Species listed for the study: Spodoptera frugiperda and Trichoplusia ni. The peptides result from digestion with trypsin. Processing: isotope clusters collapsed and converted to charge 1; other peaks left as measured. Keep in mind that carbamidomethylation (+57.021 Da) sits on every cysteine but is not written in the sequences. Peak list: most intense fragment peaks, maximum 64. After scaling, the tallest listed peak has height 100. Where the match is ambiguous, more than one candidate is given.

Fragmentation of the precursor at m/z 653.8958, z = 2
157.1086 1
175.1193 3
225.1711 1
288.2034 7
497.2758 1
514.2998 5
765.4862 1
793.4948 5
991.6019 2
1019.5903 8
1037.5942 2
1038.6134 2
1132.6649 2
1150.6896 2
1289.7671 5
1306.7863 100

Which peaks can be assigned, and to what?
175.1193 is y1 +R; 288.2034 is y2 +L; 514.2998 is y4 +PE; 1037.5942 is y9; 1150.6896 is y10 +L; 793.4948 is b7; 1019.5903 is b9 +PE; 1132.6649 is b10 +L; 157.1086 is y1-H2O; 497.2758 is y4-NH3; 991.6019 is a9; 1306.7863 is p

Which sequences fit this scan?
RLPALLEPELR
How sure: high